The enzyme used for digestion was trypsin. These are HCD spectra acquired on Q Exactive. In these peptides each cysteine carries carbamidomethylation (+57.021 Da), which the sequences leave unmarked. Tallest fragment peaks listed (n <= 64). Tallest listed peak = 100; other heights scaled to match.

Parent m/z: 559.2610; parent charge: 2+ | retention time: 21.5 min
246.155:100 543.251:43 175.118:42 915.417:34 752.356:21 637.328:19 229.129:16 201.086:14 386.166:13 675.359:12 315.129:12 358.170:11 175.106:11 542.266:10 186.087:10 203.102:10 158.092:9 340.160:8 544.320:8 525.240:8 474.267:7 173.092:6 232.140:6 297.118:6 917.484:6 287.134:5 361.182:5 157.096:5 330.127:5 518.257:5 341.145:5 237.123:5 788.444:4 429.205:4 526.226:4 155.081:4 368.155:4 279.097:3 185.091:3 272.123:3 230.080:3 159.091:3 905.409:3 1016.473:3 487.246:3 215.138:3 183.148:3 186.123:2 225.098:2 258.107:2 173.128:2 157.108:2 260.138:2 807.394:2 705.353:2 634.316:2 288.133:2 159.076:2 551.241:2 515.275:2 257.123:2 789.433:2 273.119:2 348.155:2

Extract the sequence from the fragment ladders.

With m/z 559.2610 and charge 2+, the precursor has a neutral mass of 1116.507 Da.

y ladder from the C-terminus, baseline water + proton = 19.018:
y1 175.118: +156.100 = R
y2 232.140: +57.022 = G
y3 361.182: +129.042 = E
y4 474.267: +113.085 = L/I
y5 637.328: +163.061 = Y
y6 752.356: +115.028 = D
y7 915.417: +163.061 = Y
y8 1016.473: +101.056 = T
How far from the last y ion to MH+? 101.04 = T

TTYDYLEGR matches; calculated mass 1116.509 Da. The steps do not tell L from I, so the letters chosen there are not shown by the ladders.

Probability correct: 0.99
Assigned peaks:
157.108  y1-H2O
158.092  y1-NH3
175.106  a2
175.118  y1
185.091  b2-H2O
203.102  b2
232.140  y2
348.155  b3-H2O
361.182  y3
474.267  y4
637.328  y5
752.356  y6
915.417  y7
1016.473  y8